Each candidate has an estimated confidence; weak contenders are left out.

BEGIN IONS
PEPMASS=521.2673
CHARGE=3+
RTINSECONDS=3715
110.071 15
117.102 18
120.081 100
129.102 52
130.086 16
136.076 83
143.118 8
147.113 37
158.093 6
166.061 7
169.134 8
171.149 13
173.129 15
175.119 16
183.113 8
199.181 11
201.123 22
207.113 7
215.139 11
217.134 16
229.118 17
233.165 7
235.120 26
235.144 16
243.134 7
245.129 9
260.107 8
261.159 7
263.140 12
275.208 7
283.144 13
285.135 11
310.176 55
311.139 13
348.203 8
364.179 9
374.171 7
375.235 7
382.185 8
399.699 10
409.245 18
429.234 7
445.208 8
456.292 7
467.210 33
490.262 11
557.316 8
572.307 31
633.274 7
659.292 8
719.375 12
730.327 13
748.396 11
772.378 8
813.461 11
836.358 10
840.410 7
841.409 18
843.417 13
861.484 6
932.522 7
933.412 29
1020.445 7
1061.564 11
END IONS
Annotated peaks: 147.11 = y1; 310.18 = y2; 409.25 = y3; 572.31 = y4; 719.38 = y5; 348.20 = b3; 772.38 = b6; 843.42 = b7; 129.10 = y1-H2O; 130.09 = y1-NH3; 382.19 = int PHF; 659.29 = int PHFYN; 730.33 = int PHFYNA; 110.07 = immonium H; 120.08 = immonium F; 136.08 = immonium Y
Interpretation: IPHFYNAFYVYK [0.99]
Modified residues: none; Monoisotopic mass: 1560.7765 Da; Error: +2.3 ppm; Share of listed intensity explained: 46%; Cleavages seen: 7 of 11; From protein: Oligopeptidase F (pepF, A0A857DHE3); Location: 513-524; Observed mass: 1560.780 Da; Stretches of unproven order: I1-H3, F4-N6

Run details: Enzyme used for proteolysis: trypsin. The fragmentation method was HCD, and the measurements were made on Orbitrap Exploris 480.